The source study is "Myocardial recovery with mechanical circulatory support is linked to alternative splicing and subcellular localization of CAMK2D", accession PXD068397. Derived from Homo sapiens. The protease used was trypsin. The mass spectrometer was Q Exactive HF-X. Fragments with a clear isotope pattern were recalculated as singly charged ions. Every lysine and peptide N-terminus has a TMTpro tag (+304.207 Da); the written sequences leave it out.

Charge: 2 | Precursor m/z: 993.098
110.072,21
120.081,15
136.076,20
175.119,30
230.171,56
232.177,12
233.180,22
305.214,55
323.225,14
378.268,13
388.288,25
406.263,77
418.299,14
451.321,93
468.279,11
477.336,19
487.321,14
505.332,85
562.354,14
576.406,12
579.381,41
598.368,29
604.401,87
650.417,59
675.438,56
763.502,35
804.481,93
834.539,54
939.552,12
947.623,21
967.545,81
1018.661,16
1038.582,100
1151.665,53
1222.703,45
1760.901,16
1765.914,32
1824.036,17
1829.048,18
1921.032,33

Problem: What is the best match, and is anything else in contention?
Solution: TVVAEYAIALAQK - secure, 99%

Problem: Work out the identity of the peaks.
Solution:
136.076  Y immonium
305.214  intact tag
378.268  a1+
406.263  b1+
451.321  y1+
477.336  a2+
487.321  b2-H2O+
505.332  b2+
562.354  y2-NH3+
576.406  a3+
579.381  y2+
604.401  b3+
650.417  y3+
675.438  b4+
763.502  y4+
804.481  b5+
834.539  y5+
939.552  a6+
947.623  y6+
967.545  b6+
1018.661  y7+
1038.582  b7+
1151.665  b8+
1222.703  b9+

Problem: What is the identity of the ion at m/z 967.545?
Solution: m/z 967.545: b6+, the first 6 residues (TVVAEY), charge 1+.

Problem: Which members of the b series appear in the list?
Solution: b1, b2, b3, b4, b5, b6, b7, b8 and b9.

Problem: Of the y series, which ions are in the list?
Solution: y1, y2, y3, y4, y5, y6 and y7.

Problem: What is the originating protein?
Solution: Superkiller complex protein 2 (SKIC2, Q15477), residues 339 to 351.